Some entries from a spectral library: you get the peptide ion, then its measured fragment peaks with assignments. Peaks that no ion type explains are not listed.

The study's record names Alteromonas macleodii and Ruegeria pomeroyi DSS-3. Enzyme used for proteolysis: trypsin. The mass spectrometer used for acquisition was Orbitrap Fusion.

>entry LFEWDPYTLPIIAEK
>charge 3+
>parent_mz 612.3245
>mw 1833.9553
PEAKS
159.09(66) = imm(W), 183.15(279) = LP-CO internal, 185.13(39) = IA internal, 187.14(96) = TL-CO internal, 211.14(316) = LP internal,
215.14(36) = TL internal, 233.13(125) = PY-CO internal, 233.16(429) = a2, 249.12(53) = FE-CO internal, 258.14(83) = y2-H2O,
261.12(90) = PY internal, 261.16(250) = b2, 276.15(87) = y2, 277.12(121) = FE internal, 302.11(40) = WD internal,
314.17(35) = IAE internal, 324.23(197) = LPI internal, 335.71(296) = y6^2+, 344.16(269) = PYT-H2O internal, 347.19(263) = y3,
362.17(98) = PYT internal, 390.20(137) = b3, 395.26(140) = PIIA internal, 413.14(89) = EWD-H2O internal, 425.28(28) = TLPI internal,
431.16(82) = EWD internal, 460.28(316) = y4, 463.20(44) = FEW internal, 475.25(32) = PYTL internal, 524.31(110) = y9^2+,
563.83(70) = y10-H2O^2+, 573.36(106) = y5, 576.28(33) = b4, 578.22(62) = FEWD internal, 670.41(1000) = y6,
673.30(49) = b5-H2O, 691.31(192) = b5, 783.50(136) = y7, 788.36(56) = b6, 884.54(246) = y8,
951.42(55) = b7, 1034.46(53) = b8-H2O, 1047.61(32) = y9, 1052.47(53) = b8, 1126.65(60) = y10-H2O,
1144.65(33) = y10
$$$$
Confidence: 0.99

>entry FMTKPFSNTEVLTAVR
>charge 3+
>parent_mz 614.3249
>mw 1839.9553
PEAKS
175.12(654) = y1, 251.12(660) = a2, 279.12(234) = b2, 345.22(205) = y3, 446.27(776) = y4,
559.36(1000) = y5, 658.42(778) = y6, 787.47(304) = y7, 1333.71(169) = y12
$$$$
Confidence: 0.99

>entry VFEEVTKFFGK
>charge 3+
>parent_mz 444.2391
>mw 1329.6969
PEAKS
186.12(184) = y2-H2O, 187.11(166) = y2-NH3, 204.13(630) = y2, 219.15(935) = a2, 247.14(87) = b2,
351.20(554) = y3, 406.16(359) = FEE internal, 469.26(273) = y8-H2O^2+, 498.27(704) = y4, 533.78(404) = y9-H2O^2+,
542.79(159) = y9^2+, 616.32(195) = y10^2+, 626.37(358) = y5, 727.41(1000) = y6, 826.48(517) = y7,
955.52(587) = y8
$$$$
Confidence: 0.99